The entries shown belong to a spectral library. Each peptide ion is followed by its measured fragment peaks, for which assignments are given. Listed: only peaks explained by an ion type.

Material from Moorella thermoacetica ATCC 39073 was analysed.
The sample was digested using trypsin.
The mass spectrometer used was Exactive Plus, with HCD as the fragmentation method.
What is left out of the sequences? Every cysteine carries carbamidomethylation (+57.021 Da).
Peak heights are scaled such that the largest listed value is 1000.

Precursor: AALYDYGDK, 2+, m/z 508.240
pic 84.081 intensité 49 imm(K-NH3)
pic 86.097 intensité 1000 imm(L/I)
pic 88.040 intensité 38 imm(D)
pic 115.087 intensité 447 a2
pic 129.102 intensité 76 y1-H2O
pic 130.087 intensité 31 y1-NH3
pic 136.076 intensité 185 imm(Y)
pic 143.082 intensité 293 b2
pic 147.113 intensité 74 y1
pic 157.134 intensité 79 int(AL-CO)
pic 185.129 intensité 30 int(AL)
pic 249.160 intensité 146 int(LY-CO)
pic 251.102 intensité 32 int(YD-CO)
pic 256.165 intensité 81 b3
pic 262.140 intensité 57 y2
pic 277.155 intensité 35 int(LY)
pic 279.099 intensité 45 int(YD)
pic 319.161 intensité 157 y3
pic 336.119 intensité 43 int(DYG)
pic 451.145 intensité 27 int(DYGD)
pic 482.225 intensité 314 y4
pic 597.251 intensité 248 y5
pic 760.314 intensité 357 y6
pic 873.398 intensité 172 y7
pic 944.439 intensité 37 y8
Match confidence: near certain

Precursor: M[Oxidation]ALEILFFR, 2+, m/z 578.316
pic 84.045 intensité 72 imm(E-H2O)
pic 86.097 intensité 1000 imm(L/I)
pic 102.055 intensité 58 imm(E)
pic 112.087 intensité 58 imm(R-NH3)
pic 120.081 intensité 299 imm(F)
pic 158.092 intensité 72 y1-NH3
pic 175.118 intensité 488 y1
pic 191.084 intensité 279 a2
pic 219.079 intensité 215 b2
pic 268.165 intensité 60 b3-CH4SO
pic 332.162 intensité 109 b3
pic 397.206 intensité 373 b4-CH4SO
pic 469.253 intensité 86 y3
pic 510.290 intensité 68 b5-CH4SO
pic 582.338 intensité 138 y4
pic 695.422 intensité 177 y5
pic 824.462 intensité 325 y6
pic 937.547 intensité 203 y7
Match confidence: near certain